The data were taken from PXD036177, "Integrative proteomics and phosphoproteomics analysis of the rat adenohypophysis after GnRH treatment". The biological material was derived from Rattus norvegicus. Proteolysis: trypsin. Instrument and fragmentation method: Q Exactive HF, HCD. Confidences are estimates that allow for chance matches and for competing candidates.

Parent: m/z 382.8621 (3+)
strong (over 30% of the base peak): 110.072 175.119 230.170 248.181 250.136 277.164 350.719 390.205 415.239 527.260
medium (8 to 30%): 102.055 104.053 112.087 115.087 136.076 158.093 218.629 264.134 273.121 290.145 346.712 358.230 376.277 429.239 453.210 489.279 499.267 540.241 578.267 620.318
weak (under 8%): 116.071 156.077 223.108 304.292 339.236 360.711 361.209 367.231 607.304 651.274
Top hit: (tmt)-C(cam)HMVSQR
ID confidence: good
Alternative assignments: none in contention
Molecular formula: C43[13C]4H80N15[15N]O13S2
Calculated monoisotopic mass: 1145.5637 Da
Error: +0.7 ppm
Intensity explained: 42%
Backbone bonds with an ion: 4 of 6
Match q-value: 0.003
Protein: Ciliary rootlet coiled-coil, rootletin family member 2 (Crocc2, A0A8I6ABS7)
Taxon: Rattus norvegicus
Measured neutral mass: 1145.564 Da
What each peak is: 175.119 [y1]; 489.279 [y4]; 620.318 [y5]; 390.205 [b1]; 527.260 [b2]; 264.134 [b2(2+)]; 158.093 [y1-NH3]; 499.267 [a2]; 104.053 [immonium M]; 110.072 [immonium H]; 112.087 [immonium R-NH3]; 230.170 [cleaved tag]